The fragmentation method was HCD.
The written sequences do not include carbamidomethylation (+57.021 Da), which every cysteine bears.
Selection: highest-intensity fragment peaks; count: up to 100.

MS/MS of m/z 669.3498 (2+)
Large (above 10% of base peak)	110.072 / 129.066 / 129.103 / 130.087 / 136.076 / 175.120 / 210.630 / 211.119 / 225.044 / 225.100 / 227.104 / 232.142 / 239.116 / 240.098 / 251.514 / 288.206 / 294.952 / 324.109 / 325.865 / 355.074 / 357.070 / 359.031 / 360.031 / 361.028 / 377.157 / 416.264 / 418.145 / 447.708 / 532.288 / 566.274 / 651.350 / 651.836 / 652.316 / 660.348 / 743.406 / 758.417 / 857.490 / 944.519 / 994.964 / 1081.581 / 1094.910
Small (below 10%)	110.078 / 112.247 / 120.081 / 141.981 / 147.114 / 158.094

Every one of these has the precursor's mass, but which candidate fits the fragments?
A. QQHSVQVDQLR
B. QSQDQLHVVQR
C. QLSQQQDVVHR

QQHSVQVDQLR, listed as A. Tally of matched b and y ions: 7 for A, 1 for B and 1 for C.

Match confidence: secure, 99%
Fragment ions:
mz,ion
110.072,imm(H)
158.094,y1-17
175.120,y1
225.100,internal-HS
239.116,b2-18
240.098,b2-17
288.206,y2
377.157,b3-17
416.264,y3
532.288,y9-18^2
660.348,precursor-18^2
758.417,y6
857.490,y7
944.519,y8
1081.581,y9